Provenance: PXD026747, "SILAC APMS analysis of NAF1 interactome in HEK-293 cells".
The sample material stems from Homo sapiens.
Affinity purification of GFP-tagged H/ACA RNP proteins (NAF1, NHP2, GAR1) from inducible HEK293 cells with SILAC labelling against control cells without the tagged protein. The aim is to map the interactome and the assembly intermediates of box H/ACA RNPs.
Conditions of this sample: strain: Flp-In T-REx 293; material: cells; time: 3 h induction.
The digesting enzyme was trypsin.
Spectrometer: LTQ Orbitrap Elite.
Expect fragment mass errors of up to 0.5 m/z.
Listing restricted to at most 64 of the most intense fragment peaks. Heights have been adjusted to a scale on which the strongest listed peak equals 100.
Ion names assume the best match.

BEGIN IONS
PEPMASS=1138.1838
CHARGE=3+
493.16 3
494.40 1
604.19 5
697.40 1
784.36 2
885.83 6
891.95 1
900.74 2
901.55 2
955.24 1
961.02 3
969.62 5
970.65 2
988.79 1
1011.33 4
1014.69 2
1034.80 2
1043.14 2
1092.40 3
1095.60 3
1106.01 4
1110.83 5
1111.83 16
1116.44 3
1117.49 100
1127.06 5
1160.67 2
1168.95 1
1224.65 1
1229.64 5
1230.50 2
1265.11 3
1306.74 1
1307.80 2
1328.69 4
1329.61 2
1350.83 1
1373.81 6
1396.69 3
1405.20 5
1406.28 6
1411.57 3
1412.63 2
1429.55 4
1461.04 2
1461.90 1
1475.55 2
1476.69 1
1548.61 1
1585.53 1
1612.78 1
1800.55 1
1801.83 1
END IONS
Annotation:
  493.16 y4
  604.19 b5
  969.62 b16(2+)
  1043.14 b17(2+)
  1092.40 b18(2+)
  1229.64 y11
  1230.50 y11 M+1
  1307.80 b11
  1328.69 y12
  1329.61 y12 M+1
  1405.20 y24(2+)
  1461.04 b25(2+)
  1612.78 y14
Sequence: SC[Carbamidomethyl]HGR[Label:13C(6)]PPPQHFYNSEHM[Oxidation]VSQETSGFPSQR[Label:13C(6)]
Match confidence: 90%
Other candidates: none
Calculated mass: 3411.5300 Da
Mass error: -0.1 ppm
Explained intensity: 17%
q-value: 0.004
Protein: H/ACA ribonucleoprotein complex non-core subunit NAF1 (NAF1, Q96HR8)
Measured neutral mass: 3411.530 Da
Stretches of unproven order: S1-R5, P6-F11, Y12-E15, S19-F25, P26-R29